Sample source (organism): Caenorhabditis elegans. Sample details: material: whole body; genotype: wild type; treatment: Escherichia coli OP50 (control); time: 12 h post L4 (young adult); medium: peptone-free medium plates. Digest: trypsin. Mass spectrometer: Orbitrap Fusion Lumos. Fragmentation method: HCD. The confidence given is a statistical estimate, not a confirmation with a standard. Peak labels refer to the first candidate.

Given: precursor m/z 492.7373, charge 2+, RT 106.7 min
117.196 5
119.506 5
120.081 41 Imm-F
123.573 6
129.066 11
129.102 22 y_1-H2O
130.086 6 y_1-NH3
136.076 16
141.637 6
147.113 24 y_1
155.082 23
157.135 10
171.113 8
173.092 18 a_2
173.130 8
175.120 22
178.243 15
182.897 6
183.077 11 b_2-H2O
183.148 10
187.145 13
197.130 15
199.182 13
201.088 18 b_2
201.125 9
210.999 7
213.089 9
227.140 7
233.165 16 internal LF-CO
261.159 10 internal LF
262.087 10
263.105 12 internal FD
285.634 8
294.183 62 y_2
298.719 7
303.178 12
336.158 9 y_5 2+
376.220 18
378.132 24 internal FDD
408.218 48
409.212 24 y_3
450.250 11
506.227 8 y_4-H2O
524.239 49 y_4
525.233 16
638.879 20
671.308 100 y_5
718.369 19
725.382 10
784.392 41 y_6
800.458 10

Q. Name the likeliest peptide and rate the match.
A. EALFDDFK - confident, 99%

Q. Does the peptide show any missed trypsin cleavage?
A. No.